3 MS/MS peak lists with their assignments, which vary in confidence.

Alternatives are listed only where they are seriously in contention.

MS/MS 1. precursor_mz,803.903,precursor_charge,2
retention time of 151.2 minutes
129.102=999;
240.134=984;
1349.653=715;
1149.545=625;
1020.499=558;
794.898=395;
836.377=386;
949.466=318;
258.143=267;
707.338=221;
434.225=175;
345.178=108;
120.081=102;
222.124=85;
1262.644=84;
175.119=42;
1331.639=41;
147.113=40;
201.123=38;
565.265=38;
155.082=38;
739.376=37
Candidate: EKSIEALEAAMTGEK - 99%
Modifications: none
Marked peaks: 129.102 = y1-H2O, 240.134 = b2-H2O, 1349.653 = y13, 1149.545 = y11, 1020.499 = y10, 794.898 = precursor-H2O++, 836.377 = y8, 949.466 = y9, 258.143 = b2, 707.338 = y7, 434.225 = y4, 345.178 = b3, 1262.644 = y12, 1331.639 = b13, 147.113 = y1, 201.123 = internal-SI, 565.265 = y5, 739.376 = y14++

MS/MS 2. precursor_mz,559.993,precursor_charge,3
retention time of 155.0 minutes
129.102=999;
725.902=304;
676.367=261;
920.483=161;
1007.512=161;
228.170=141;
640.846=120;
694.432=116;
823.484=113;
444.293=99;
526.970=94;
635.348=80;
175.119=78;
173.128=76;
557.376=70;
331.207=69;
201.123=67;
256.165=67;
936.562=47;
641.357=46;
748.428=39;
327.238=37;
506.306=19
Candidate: VKVASEQLEHLLGVR - 75%; alternatively VKVTGEQLEHLLGVR - 20%
The evidence is split between these peptides.
Marked peaks for the first candidate: 725.902 = y13++, 676.367 = y12++, 228.170 = b2, 640.846 = y11++, 694.432 = y6, 823.484 = y7, 444.293 = y4, 526.970 = y14+++, 175.119 = y1, 557.376 = y5, 331.207 = y3, 936.562 = y8, 327.238 = b3

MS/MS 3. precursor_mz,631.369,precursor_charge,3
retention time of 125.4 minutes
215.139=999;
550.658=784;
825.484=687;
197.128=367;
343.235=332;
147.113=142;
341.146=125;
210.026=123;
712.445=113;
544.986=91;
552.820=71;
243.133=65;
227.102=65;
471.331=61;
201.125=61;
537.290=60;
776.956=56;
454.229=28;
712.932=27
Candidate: EIPENIKQDLQIKPVK - 90%
Modifications: none
Marked peaks: 215.139 = a2, 550.658 = y14+++, 825.484 = y14++, 197.128 = internal-PV, 343.235 = y3, 147.113 = y1, 341.146 = internal-PEN, 712.445 = y12++, 243.133 = b2, 227.102 = internal-PE, 471.331 = y4, 776.956 = y13++, 454.229 = internal-IPEN

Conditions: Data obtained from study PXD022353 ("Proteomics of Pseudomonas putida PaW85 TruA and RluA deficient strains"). Species sampled: Pseudomonas putida KT2440. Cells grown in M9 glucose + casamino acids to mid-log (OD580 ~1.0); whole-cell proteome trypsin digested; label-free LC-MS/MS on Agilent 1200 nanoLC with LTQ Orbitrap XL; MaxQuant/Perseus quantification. Sample details: strain: PaW85 (KT2440 isogenic); material: whole cells; genotype: rluA deletion; medium: M9 glucose + casamino acids; time: mid-log phase. Proteins were proteolysed with trypsin. Tandem mass spectra were obtained on LTQ Orbitrap XL.